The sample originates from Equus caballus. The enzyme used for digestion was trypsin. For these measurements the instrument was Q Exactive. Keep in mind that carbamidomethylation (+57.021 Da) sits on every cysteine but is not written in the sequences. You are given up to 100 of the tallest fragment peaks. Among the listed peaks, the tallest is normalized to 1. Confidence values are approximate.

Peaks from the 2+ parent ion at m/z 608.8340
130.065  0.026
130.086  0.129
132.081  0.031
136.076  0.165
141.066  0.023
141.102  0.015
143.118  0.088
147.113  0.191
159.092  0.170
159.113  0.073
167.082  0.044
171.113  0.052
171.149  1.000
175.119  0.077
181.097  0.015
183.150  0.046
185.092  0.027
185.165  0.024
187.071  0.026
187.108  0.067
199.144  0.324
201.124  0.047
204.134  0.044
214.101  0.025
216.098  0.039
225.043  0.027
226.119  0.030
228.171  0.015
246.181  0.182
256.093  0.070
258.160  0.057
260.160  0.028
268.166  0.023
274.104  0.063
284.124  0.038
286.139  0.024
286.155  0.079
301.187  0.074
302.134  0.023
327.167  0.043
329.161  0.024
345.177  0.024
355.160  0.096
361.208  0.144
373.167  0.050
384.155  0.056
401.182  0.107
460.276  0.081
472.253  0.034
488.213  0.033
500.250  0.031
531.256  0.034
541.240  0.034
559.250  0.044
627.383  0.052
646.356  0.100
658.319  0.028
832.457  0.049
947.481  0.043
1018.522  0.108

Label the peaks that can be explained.
y1: 147.113
y2: 246.181
y3: 361.208
y4: 460.276
y5: 646.356
y7: 832.457
y8: 947.481
y9: 1018.522
b2: 199.144
y1-NH3: 130.086
y2-H2O: 228.171
a2: 171.149
internal-VA-CO: 143.118
internal-SV-CO: 159.113
internal-VA: 171.113
internal-AD: 187.071
internal-SV: 187.108
internal-ADS-H2O: 256.093
internal-VW-CO: 258.160
internal-ADS: 274.104
internal-DSV-H2O: 284.124
internal-VAD: 286.139
internal-VW: 286.155
internal-DSV: 302.134
internal-WVD: 401.182
internal-SVWV: 472.253
internal-DSVW: 488.213
internal-VWVD: 500.250
immonium W: 159.092

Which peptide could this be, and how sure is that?
VVADSVWVDVK, very strong, 99%